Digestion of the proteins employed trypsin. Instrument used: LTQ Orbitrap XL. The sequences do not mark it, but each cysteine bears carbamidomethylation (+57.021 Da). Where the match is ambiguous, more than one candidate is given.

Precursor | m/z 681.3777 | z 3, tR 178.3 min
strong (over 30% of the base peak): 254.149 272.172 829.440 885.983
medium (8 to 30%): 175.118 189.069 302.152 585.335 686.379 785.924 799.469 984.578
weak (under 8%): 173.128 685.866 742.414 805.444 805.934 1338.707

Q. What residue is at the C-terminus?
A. Residue: arginine (R).

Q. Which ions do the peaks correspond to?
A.
y1	175.12
y5	585.34
y6	686.38
y7	799.47
y9	984.58
y12(2+)	685.87
y13(2+)	742.41
y14(2+)	785.92
y15(2+)	829.44
y16(2+)	885.98
b3-H2O	254.15

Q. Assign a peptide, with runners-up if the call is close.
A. ASILSSIEEQGKLTPELAR (very high)

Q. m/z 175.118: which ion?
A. m/z 175.118 represents y1, namely the last residue (R), charge 1+.

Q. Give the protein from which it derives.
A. Transcriptional accessory protein (yhgF, Q88R88), residues 156 to 174.

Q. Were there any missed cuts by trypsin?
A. Uncut after K12; total 1.

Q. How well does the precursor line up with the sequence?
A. We calculate m/z 681.3758, so the error is +2.8 ppm.